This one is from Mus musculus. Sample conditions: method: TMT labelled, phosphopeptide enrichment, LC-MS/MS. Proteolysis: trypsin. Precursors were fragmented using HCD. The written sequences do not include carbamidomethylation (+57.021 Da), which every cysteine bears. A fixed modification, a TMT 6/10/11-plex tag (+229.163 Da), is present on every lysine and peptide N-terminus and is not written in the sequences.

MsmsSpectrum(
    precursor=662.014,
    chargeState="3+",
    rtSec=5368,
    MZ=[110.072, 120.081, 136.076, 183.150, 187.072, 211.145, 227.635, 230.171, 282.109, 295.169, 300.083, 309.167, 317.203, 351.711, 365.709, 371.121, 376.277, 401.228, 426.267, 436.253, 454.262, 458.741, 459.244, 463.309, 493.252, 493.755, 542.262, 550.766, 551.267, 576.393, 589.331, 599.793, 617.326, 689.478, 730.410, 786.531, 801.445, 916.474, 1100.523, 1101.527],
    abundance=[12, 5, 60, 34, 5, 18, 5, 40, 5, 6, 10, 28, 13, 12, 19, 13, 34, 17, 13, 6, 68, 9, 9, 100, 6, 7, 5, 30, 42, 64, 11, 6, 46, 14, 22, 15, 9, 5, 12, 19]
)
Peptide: SHYLADS(+79.97)DPLISK (confidence 99%)
Calculated monoisotopic mass: 1983.0120 Da | Explained intensity: 86% | Cleavages seen: 11 of 12 | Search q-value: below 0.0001 | Taxon: Mus musculus | Measured neutral mass: 1983.020 Da | Residues whose order the peaks leave open: S7-D8
Explained peaks:
mz,ion
376.277,y1 +K
463.309,y2 +S
576.393,y3 +I
689.478,y4 +L
786.531,y5 +P
317.203,b1 +S
454.262,b2 +H
227.635,b2++
617.326,b3 +Y
309.167,b3++
730.410,b4 +L
365.709,b4++
801.445,b5 +A
401.228,b5++
916.474,b6 +D
458.741,b6++
436.253,b2-H2O
493.252,b7-H3PO4++
1100.523,b8-H3PO4
550.766,b8-H3PO4++
426.267,a2
589.331,a3
183.150,internal PL-CO
187.072,internal AD
211.145,internal PL
110.072,Imm-H
136.076,Imm-Y
230.171,intact tag
459.244,b6++ isotope
493.755,b7-H3PO4++ isotope